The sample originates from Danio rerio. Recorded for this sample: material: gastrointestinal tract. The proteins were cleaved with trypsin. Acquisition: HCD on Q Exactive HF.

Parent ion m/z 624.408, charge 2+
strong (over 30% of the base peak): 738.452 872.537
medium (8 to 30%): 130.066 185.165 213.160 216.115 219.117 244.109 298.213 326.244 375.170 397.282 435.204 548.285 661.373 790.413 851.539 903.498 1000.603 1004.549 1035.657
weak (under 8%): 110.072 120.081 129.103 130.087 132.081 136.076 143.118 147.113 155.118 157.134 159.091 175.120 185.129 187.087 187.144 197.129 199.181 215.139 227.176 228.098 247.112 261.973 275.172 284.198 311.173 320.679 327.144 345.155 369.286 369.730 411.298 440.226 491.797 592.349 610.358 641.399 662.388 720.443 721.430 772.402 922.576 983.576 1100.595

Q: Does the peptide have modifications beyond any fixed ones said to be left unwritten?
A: No reportable modification.

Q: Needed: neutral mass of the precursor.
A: By the relation M = (m/z − 1.00728) × 2, M is 1246.801 Da.

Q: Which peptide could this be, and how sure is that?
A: VILAIPPGLNLK (confidence 99%)

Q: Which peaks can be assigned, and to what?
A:
738.452,y7
397.282,b4
213.160,b2
185.165,a2
326.244,b3
298.213,internal-ILA
1035.657,y10
851.539,y8
641.399,y6
369.286,a4
369.730,y7 2+
922.576,y9
129.103,y1-H2O
147.113,y1
592.349,internal-PPGLNL
721.430,y7-NH3
130.087,y1-NH3
411.298,internal-ILAI